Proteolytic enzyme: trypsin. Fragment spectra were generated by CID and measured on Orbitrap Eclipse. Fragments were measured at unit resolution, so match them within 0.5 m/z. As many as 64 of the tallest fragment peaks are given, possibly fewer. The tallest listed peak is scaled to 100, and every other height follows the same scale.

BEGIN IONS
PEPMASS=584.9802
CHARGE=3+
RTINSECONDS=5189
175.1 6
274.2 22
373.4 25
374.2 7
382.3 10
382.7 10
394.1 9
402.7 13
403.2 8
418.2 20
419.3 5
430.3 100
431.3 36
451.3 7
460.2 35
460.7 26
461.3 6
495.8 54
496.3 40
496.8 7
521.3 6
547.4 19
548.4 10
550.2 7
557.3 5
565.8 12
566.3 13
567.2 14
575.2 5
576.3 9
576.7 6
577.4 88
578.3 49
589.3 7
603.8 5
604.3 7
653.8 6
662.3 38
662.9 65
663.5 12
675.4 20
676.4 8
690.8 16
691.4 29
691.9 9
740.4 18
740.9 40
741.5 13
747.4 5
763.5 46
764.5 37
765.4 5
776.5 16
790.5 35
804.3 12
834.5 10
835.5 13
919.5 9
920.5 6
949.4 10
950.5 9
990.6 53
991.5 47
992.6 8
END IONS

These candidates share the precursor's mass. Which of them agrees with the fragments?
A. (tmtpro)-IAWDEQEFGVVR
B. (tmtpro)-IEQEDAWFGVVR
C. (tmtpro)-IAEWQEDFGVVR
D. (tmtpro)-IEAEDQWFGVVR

B. Compare the matched b and y ions: 10 for A, 16 for B, 9 for C and 12 for D.

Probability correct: 0.99
Peak assignments: [(175.1, "y1"), (274.2, "y2"), (373.4, "y3"), (430.3, "y4"), (577.4, "y5"), (763.5, "y6"), (382.3, "y6(2+)"), (834.5, "y7"), (949.4, "y8"), (603.8, "y10(2+)"), (547.4, "b2"), (675.4, "b3"), (804.3, "b4"), (919.5, "b5"), (990.6, "b6"), (495.8, "b6(2+)"), (662.3, "b8(2+)"), (690.8, "b9(2+)"), (740.4, "b10(2+)"), (776.5, "a4"), (418.2, "y7(2+) or b1"), (374.2, "y3+i"), (431.3, "y4+i"), (676.4, "b3+i"), (920.5, "b5+i")]